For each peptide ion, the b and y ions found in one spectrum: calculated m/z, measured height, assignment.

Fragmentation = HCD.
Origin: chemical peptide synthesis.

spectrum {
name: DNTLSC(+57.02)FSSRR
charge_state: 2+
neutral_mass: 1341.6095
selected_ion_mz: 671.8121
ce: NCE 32
# mass/charge|rel_int|ion
175.1190|23.00|y1
230.0771|16.00|b2
331.1248|17.00|b3
406.6952|3.00|y6²⁺
444.2089|2.00|b4
450.2112|2.00|y7²⁺
505.2841|2.00|y4
506.7533|4.00|y8²⁺
557.2771|6.00|y9²⁺
614.2986|100.00|y10²⁺
652.3525|3.00|y5
812.3832|2.00|y6
899.4152|5.00|y7
1168.5051|5.00|b10
}

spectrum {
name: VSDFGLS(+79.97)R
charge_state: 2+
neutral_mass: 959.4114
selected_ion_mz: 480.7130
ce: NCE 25
# mass/charge|rel_int|ion
175.1190|6.00|y1
187.1077|66.99|b2
302.1347|34.01|b3
330.1493|4.00|y5²⁺
342.1173|5.00|y2
387.6628|3.00|y6²⁺
431.1787|5.00|y7²⁺
449.2031|6.00|b4
455.2014|2.00|y3
506.2245|2.00|b5
512.2228|34.01|y4
659.2913|37.01|y5
774.3182|79.98|y6
861.3502|100.00|y7
}

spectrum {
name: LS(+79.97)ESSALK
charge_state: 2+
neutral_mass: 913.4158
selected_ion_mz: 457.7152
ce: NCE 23
# mass/charge|rel_int|ion
147.1128|31.01|y1
260.1969|10.00|y2
281.0897|30.00|b2
331.2340|7.00|y3
418.2660|12.00|y4
505.2980|49.00|y5
634.3406|64.99|y6
801.3390|100.00|y7
}

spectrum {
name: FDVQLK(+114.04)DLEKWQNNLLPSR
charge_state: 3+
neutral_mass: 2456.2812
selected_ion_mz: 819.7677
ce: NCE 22
# mass/charge|rel_int|ion
175.1190|3.00|y1
263.1026|26.00|b2
359.2037|100.00|y3
362.1711|16.00|b3
471.2618|7.00|y8²⁺
472.2878|37.99|y4
490.2296|20.00|b4
564.3015|12.00|y9²⁺
585.3719|17.00|y5
603.3137|24.00|b5
628.3489|25.00|y10²⁺
665.8537|6.00|b10²⁺
692.8702|17.00|y11²⁺
699.4148|32.01|y6
749.4122|22.00|y12²⁺
758.8934|17.00|b11²⁺
806.9257|56.01|y13²⁺
813.4577|54.00|y7
822.9227|35.01|b12²⁺
845.4516|18.99|b6
879.9441|16.00|b13²⁺
927.9947|89.01|y14²⁺
936.9656|12.00|b14²⁺
941.5163|18.01|y8
960.4785|9.00|b7
984.5367|66.99|y15²⁺
993.5076|27.00|b15²⁺
1048.5660|35.01|y16²⁺
1050.0497|52.00|b16²⁺
1073.5626|6.00|b8
1098.1002|18.01|y17²⁺
1127.5956|14.00|y9
1155.6136|12.00|y18²⁺
1202.6052|15.00|b9
1330.7002|6.00|b10
}

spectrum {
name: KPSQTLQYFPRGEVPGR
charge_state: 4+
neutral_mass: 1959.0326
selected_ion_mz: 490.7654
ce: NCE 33
# mass/charge|rel_int|ion
165.1002|4.00|y3²⁺
175.1190|13.00|y1
226.1550|10.00|b2
232.1404|2.00|y2
271.6503|4.00|b5²⁺
313.1870|1.00|b3
328.1923|2.00|b6²⁺
329.1932|15.00|y3
385.7170|2.00|y7²⁺
428.2616|6.00|y4
434.2434|50.00|y8²⁺
441.2456|9.00|b4
507.7776|36.01|y9²⁺
542.2933|46.00|b5
589.3093|100.00|y10²⁺
614.3256|5.00|y6
653.3386|93.99|y11²⁺
655.3774|15.00|b6
709.8806|4.00|y12²⁺
760.4044|1.00|y13²⁺
766.8964|2.00|b13²⁺
783.4359|5.00|b7
946.4993|1.00|b8
}

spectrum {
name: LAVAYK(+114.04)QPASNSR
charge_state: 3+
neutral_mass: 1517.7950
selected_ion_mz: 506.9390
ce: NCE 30
# mass/charge|rel_int|ion
175.1190|6.00|y1
185.1284|32.01|b2
262.1510|2.00|y2
284.1969|7.00|b3
316.1616|12.00|y6²⁺
355.2340|3.00|b4
376.1939|3.00|y3
463.2259|18.99|y4
501.2598|10.00|y8²⁺
518.2973|1.00|b5
534.2631|18.99|y5
582.7914|13.00|y9²⁺
618.3100|10.00|y10²⁺
631.3158|100.00|y6
667.8442|8.00|y11²⁺
703.3628|5.00|y12²⁺
759.3744|24.00|y7
888.4938|1.00|b7
1001.5123|6.00|y8
1164.5756|2.00|y9
1235.6127|1.00|y10
}

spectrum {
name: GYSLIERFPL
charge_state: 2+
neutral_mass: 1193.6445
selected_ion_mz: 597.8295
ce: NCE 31
# mass/charge|rel_int|ion
221.0921|29.00|b2
229.1547|56.01|y2
308.1241|37.99|b3
387.7291|8.00|y6²⁺
421.2082|8.00|b4
444.2711|2.00|y7²⁺
487.7871|1.00|y8²⁺
532.3242|17.00|y4
534.2922|1.00|b5
661.3668|79.00|y5
774.4509|100.00|y6
819.4359|18.01|b7
887.5349|28.00|y7
966.5043|25.00|b8
974.5670|52.00|y8
}

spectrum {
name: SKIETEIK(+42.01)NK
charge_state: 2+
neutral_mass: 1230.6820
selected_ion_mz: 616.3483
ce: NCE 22
# mass/charge|rel_int|ion
147.1128|6.00|y1
216.1343|100.00|b2
261.1557|16.00|y2
329.2183|38.99|b3
431.2613|18.01|y3
458.2609|22.00|b4
508.7848|4.00|y8²⁺
544.3453|17.00|y4
559.3086|10.00|b5
572.8323|10.00|y9²⁺
673.3879|13.00|y5
688.3512|12.00|b6
774.4356|35.01|y6
801.4352|9.00|b7
903.4782|56.01|y7
971.5408|11.00|b8
1016.5623|91.02|y8
}

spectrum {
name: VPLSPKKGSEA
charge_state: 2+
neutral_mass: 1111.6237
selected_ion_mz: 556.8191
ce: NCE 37
# mass/charge|rel_int|ion
197.1284|27.00|b2
219.0975|1.00|y2
310.2125|5.00|b3
358.7005|7.00|y7²⁺
363.1510|1.00|y4
397.2445|8.00|b4
402.2165|18.99|y8²⁺
458.7585|6.00|y9²⁺
491.2460|27.00|y5
507.2849|100.00|y10²⁺
512.2953|2.00|b10²⁺
619.3409|11.00|y6
716.3937|73.00|y7
750.4872|1.00|b7
803.4258|77.00|y8
916.5098|34.01|y9
1013.5626|15.00|y10
}

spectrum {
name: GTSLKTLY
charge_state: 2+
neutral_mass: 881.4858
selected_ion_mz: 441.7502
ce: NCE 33
# mass/charge|rel_int|ion
159.0764|33.01|b2
182.0812|100.00|y1
295.1652|8.00|y2
319.1996|5.00|y5²⁺
351.2133|3.00|b7²⁺
359.1925|2.00|b4
396.2129|4.00|y3
487.2875|4.00|b5
524.3079|40.99|y4
588.3351|15.00|b6
637.3920|14.00|y5
701.4192|8.00|b7
724.4240|21.00|y6
}

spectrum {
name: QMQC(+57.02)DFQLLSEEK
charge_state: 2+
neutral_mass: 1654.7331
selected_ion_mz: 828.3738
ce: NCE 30
# mass/charge|rel_int|ion
147.1128|18.01|y1
260.1064|18.01|b2
276.1554|25.00|y2
388.1649|23.00|b3
405.1980|18.01|y3
492.2300|100.00|y4
605.3141|60.01|y5
718.3981|54.00|y6
846.4567|28.00|y7
993.5251|35.01|y8
1108.5521|42.99|y9
1268.5828|52.98|y10
1396.6414|26.00|y11
}

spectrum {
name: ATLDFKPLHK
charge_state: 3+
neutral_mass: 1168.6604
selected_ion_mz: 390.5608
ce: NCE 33
# mass/charge|rel_int|ion
147.1128|20.00|y1
173.0921|20.00|b2
247.6579|3.00|y4²⁺
284.1717|47.00|y2
311.7054|3.00|y5²⁺
385.2396|15.00|y6²⁺
397.2558|9.00|y3
401.2031|1.00|b4
442.7531|14.00|y7²⁺
494.3085|100.00|y4
499.2951|11.00|y8²⁺
549.8190|4.00|y9²⁺
622.4035|18.99|y5
769.4719|15.00|y6
884.4988|26.00|y7
886.5033|2.00|b8
}

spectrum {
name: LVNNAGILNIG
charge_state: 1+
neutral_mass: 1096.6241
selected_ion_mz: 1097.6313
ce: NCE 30
# mass/charge|rel_int|ion
189.1234|4.92|y2
213.1598|14.76|b2
303.1663|13.11|y3
327.2027|16.39|b3
416.2504|8.20|y4
512.2827|100.00|b5
569.3042|86.87|b6
682.3882|83.59|b7
795.4723|32.79|b8
909.5153|36.06|b9
1022.5993|44.26|b10
}

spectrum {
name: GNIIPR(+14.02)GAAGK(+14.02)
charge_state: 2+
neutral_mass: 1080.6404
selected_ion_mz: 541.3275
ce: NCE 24
# mass/charge|rel_int|ion
161.1284|10.00|y1
172.0717|14.00|b2
218.1499|13.00|y2
285.1557|70.02|b3
342.7112|30.00|y7²⁺
398.2398|12.00|b4
399.2532|38.99|y8²⁺
417.2456|12.00|y5
455.7953|12.00|y9²⁺
512.8167|10.00|y10²⁺
684.4152|100.00|y7
797.4992|36.01|y8
864.5050|14.00|b9
921.5265|33.01|b10
}